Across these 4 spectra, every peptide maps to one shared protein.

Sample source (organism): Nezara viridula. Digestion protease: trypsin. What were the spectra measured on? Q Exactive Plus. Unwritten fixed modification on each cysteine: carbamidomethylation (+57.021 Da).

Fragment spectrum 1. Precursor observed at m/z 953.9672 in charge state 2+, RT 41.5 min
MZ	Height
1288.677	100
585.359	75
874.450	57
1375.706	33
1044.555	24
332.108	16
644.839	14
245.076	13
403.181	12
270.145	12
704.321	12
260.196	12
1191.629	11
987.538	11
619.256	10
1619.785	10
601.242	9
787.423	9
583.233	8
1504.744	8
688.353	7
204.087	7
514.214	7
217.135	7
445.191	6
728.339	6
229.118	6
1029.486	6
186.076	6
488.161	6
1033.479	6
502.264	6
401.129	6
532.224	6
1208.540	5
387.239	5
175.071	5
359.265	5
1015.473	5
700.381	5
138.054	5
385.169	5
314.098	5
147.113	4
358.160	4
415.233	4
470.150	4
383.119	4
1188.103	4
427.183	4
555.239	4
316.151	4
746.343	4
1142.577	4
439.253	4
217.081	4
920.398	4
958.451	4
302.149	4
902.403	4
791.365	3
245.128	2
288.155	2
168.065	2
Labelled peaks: 147.113 y1, 260.196 y2, 359.265 y3, 585.359 y5, 700.381 y6, 787.423 y7, 874.450 y8, 987.538 y9, 1044.555 y10, 1191.629 y11, 1288.677 y12, 644.839 y12^2, 1375.706 y13, 688.353 y13^2, 1504.744 y14, 1619.785 y15, 175.071 b2, 288.155 b3, 403.181 b4, 532.224 b5, 619.256 b6, 920.398 b9, 1033.479 b10, 270.145 b3-H2O, 385.169 b4-H2O, 514.214 b5-H2O, 601.242 b6-H2O, 1015.473 b10-H2O, 217.081 ES internal, 217.135 PF-CO internal, 229.118 ID internal, 245.076 DE internal, 245.128 PF internal, 302.149 PFG internal, 314.098 DES-H2O internal, 316.151 SID internal, 332.108 DES internal, 358.160 IDE internal, 415.233 PFGI internal, 439.253 PEVL internal, 445.191 SIDE internal, 502.264 PFGIS internal
First choice: SSIDESPFGISSDPEVLK
Confidence: 99%

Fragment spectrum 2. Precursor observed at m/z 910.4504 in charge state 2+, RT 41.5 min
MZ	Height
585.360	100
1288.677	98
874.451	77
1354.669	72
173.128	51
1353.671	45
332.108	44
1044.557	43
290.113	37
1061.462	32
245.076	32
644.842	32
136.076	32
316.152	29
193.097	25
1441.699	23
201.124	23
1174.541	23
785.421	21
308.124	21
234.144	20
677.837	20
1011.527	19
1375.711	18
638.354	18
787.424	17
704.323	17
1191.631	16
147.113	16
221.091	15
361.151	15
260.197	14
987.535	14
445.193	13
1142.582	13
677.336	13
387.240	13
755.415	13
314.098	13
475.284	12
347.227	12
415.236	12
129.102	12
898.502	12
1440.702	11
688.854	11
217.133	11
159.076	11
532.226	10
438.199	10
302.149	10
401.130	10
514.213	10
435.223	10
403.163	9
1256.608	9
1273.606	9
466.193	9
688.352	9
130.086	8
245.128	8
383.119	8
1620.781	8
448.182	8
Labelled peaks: 147.113 y1, 260.197 y2, 585.360 y5, 787.424 y7, 874.451 y8, 987.535 y9, 1044.557 y10, 1191.631 y11, 1288.677 y12, 644.842 y12^2, 1375.711 y13, 201.124 b2, 316.152 b3, 445.193 b4, 532.226 b5, 129.102 y1-H2O, 130.086 y1-NH3, 514.213 b5-H2O, 173.128 a2, 217.133 PF-CO internal, 245.076 DE internal, 245.128 PF internal, 302.149 PFG internal, 314.098 DES-H2O internal, 332.108 DES internal, 415.236 PFGI internal
First choice: SIDESPFGISSDPEVLK
Confidence: 99%

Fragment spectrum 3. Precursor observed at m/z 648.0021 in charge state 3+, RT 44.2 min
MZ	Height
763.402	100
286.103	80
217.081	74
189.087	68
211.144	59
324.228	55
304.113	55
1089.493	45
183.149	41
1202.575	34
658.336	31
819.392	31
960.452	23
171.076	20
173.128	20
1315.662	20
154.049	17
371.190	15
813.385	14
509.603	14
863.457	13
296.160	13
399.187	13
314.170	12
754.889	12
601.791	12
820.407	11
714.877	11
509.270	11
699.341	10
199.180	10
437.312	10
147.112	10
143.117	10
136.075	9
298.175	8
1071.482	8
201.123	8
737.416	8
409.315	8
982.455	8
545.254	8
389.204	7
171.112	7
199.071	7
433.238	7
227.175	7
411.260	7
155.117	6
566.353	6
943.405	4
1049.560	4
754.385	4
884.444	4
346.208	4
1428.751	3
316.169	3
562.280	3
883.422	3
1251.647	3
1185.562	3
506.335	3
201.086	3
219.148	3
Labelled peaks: 147.112 y1, 346.208 y3, 433.238 y4, 562.280 y5, 699.341 y6, 813.385 y7, 960.452 y8, 1089.493 y9, 545.254 y9^2, 1202.575 y10, 601.791 y10^2, 1315.662 y11, 658.336 y11^2, 1428.751 y12, 714.877 y12^2, 763.402 y13^2, 863.457 y15^2, 217.081 b2, 304.113 b3, 1071.482 y9-H2O, 754.889 y13-NH3^2, 199.071 b2-H2O, 286.103 b3-H2O, 399.187 b4-H2O, 189.087 a2, 173.128 SL-CO internal, 183.149 LP-CO internal, 199.180 LL-CO internal, 201.123 SL internal, 211.144 LP internal, 227.175 LL internal, 298.175 SLP internal, 324.228 LPL internal, 411.260 SLPL internal, 437.312 LPLL internal, 566.353 PLLIE internal
First choice: SESLPLLIEFNHESAQK
Confidence: 99%

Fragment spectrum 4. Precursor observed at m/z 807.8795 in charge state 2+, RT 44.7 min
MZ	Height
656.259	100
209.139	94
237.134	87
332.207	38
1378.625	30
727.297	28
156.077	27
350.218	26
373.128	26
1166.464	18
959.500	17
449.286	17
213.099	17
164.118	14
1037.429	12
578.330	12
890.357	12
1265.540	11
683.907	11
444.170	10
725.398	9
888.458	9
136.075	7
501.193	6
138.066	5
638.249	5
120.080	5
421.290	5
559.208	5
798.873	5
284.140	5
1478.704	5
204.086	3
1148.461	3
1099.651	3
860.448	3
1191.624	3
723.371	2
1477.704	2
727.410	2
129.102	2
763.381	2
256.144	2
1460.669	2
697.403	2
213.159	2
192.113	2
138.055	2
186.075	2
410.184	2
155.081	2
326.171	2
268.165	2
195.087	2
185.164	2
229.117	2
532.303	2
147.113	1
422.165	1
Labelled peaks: 156.077 y1, 213.099 y2, 373.128 y3, 559.208 y4, 656.259 y5, 727.297 y6, 890.357 y7, 1037.429 y8, 1166.464 y9, 1265.540 y10, 1378.625 y11, 1477.704 y12, 237.134 b2, 350.218 b3, 449.286 b4, 578.330 b5, 725.398 b6, 888.458 b7, 959.500 b8, 138.066 y1-H2O, 195.087 y2-H2O, 1148.461 y9-H2O, 332.207 b3-H2O, 209.139 a2, 421.290 a4, 697.403 a6, 798.873 parent-H2O^2, 185.164 VL-CO internal, 213.159 VL internal, 229.117 VE internal, 256.144 PW-CO internal, 284.140 PW internal, 444.170 PWC internal, 501.193 PWCG internal, 120.080 immonium F, 136.075 immonium Y
First choice: HVLVEFYAPWCGH
Confidence: 99%

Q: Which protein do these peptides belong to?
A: Protein disulfide-isomerase (NEZAVI_LOCUS9495, A0A9P0HDX3).

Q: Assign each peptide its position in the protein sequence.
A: SSIDESPFGISSDPEVLK (174-191), SIDESPFGISSDPEVLK (175-191), SESLPLLIEFNHESAQK (232-248), HVLVEFYAPWCGH (388-400).

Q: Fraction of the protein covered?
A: 10%, that is 48 of 505 residues.